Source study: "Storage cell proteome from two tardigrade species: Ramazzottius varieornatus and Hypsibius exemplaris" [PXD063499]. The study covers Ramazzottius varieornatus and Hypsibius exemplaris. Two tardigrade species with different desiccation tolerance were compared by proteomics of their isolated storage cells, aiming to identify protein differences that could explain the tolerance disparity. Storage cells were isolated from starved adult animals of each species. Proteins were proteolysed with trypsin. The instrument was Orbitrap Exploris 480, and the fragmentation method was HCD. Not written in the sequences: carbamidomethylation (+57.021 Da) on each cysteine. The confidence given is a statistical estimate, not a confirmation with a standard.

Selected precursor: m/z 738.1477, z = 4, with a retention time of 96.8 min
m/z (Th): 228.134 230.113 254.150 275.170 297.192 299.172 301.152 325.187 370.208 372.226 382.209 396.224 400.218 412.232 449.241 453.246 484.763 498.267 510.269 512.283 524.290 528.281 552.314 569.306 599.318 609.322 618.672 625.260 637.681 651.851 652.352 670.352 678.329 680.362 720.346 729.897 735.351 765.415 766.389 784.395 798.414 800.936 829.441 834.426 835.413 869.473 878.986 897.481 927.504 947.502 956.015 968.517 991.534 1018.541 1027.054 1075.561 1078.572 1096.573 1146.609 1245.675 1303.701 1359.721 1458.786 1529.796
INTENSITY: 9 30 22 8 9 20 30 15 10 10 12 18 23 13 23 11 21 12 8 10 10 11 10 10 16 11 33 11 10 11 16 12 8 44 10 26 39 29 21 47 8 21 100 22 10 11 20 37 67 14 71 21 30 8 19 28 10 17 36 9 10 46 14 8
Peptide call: TGAAVGAAAGGLAAGPVGAAVGGVAGALVGHEHQK
Estimated confidence: 0.99
Elemental formula: C127H209N41O40
Calculated mass: 2948.5581 Da
Matched intensity: 85%
Cleavages seen: 28 of 34
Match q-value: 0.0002
Source protein: Glycine zipper domain-containing protein (RvY_13337-1, A0A1D1VW31)
Protein's organism: Ramazzottius varieornatus
Residues whose order the peaks leave open: T1-A3, G6-A7, H31-E32, Q34-K35
Explained peaks:
  275.170 y2 +QK
  412.232 y3 +H
  678.329 y5 +HE
  735.351 y6 +G
  834.426 y7 +V
  947.502 y8 +L
  1018.541 y9 +A
  1075.561 y10 +G
  1146.609 y11 +A
  1245.675 y12 +V
  651.851 y13^2 +G
  1359.721 y14 +G
  680.362 y14^2
  1458.786 y15 +V
  729.897 y15^2
  765.415 y16^2 +A
  800.936 y17^2 +A
  829.441 y18^2 +G
  878.986 y19^2 +V
  927.504 y20^2 +P
  618.672 y20^3
  956.015 y21^2 +G
  637.681 y21^3
  991.534 y22^2 +A
  1027.054 y23^2 +A
  230.113 b3 +TGA
  301.152 b4 +A
  400.218 b5 +V
  528.281 b7 +GA
  599.318 b8 +A
  670.352 b9 +A
  784.395 b11 +GG
  897.481 b12 +L
  968.517 b13 +A
  1096.573 b15 +AG
  382.209 b5-H2O
  510.269 b7-H2O
  652.352 b9-H2O
  766.389 b11-H2O
  1078.572 b15-H2O
  372.226 a5
  228.134 internal AVG
  254.150 internal GPV
  299.172 internal GAAV
  325.187 internal AGPV
  396.224 internal PVGAA